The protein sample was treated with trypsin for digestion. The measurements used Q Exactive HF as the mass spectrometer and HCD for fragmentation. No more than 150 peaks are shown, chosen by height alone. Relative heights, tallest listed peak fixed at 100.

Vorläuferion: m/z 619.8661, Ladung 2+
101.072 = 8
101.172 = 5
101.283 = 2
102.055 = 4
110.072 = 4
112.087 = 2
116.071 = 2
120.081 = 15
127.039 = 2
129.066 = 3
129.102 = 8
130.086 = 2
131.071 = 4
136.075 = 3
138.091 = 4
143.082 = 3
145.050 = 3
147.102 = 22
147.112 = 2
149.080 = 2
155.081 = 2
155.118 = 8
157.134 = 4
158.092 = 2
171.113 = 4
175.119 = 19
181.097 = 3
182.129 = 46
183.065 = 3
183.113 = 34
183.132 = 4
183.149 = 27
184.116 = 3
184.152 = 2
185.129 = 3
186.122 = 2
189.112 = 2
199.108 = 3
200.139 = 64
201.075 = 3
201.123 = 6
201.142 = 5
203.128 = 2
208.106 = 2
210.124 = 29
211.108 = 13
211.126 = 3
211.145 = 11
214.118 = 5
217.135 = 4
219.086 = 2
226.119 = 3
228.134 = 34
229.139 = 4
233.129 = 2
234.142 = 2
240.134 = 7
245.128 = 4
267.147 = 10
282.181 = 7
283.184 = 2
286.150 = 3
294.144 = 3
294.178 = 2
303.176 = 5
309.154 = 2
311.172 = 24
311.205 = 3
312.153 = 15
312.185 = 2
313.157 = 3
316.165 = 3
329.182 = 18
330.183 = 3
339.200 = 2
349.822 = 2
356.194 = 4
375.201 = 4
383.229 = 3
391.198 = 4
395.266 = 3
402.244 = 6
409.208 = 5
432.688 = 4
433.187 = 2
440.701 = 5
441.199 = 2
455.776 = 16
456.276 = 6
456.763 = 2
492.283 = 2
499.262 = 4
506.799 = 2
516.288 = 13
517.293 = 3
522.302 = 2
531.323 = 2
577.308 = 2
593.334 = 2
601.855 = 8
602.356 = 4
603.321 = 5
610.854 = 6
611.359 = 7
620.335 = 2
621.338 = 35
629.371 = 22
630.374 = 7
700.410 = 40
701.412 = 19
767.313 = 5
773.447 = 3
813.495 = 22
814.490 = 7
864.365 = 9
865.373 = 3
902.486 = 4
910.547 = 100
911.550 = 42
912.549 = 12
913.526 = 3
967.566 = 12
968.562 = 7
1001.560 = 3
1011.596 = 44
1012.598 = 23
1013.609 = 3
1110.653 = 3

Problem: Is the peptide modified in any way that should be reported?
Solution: The answer is no.

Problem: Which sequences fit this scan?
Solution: {"QVTPLALNVQR": 0.99}

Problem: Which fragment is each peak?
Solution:
101.07 a1
112.09 immonium R-NH3
157.13 internal LA-CO
158.09 y1-NH3
171.11 internal TP-CO
175.12 y1
181.10 internal TP-H2O
183.11 internal VT-H2O
183.15 internal PL-CO
184.12 internal VT-H2O iso1
184.15 internal PL-CO iso1
185.13 internal LA
186.12 internal NV-CO
199.11 internal TP
200.14 a2
201.12 internal VT
201.14 a2 iso1
210.12 b2-H2O
211.11 b2-NH3
211.13 b2-H2O iso1
211.15 internal PL
214.12 internal NV
228.13 b2
229.14 b2 iso1
282.18 internal PLA
283.18 internal PLA iso1
286.15 y2-NH3
303.18 y2
311.17 b3-H2O
312.15 b3-NH3
313.16 b3-NH3 iso1
329.18 b3
330.18 b3 iso1
383.23 internal TPLA
395.27 internal PLAL
402.24 y3
409.21 b4-NH3
455.78 y8 2+
456.28 y8 2+ iso1
499.26 y4-NH3
516.29 y4
517.29 y4 iso1
593.33 b6-NH3
610.85 parent-H2O 2+
611.36 parent-H2O 2+ iso1
629.37 y5
630.37 y5 iso1
700.41 y6
701.41 y6 iso1
813.50 y7
910.55 y8
911.55 y8 iso1
912.55 y8 iso2
1011.60 y9
1012.60 y9 iso1
1013.61 y9 iso2
1110.65 y10

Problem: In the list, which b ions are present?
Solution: b2 and b3.

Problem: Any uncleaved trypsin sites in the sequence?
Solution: There are none.

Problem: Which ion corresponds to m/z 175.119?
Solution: The m/z 175.119 peak is y1, meaning the last residue (R), charge 1+.

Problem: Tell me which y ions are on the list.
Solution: y1, y2, y3, y4, y5, y6, y7, y8, y9 and y10.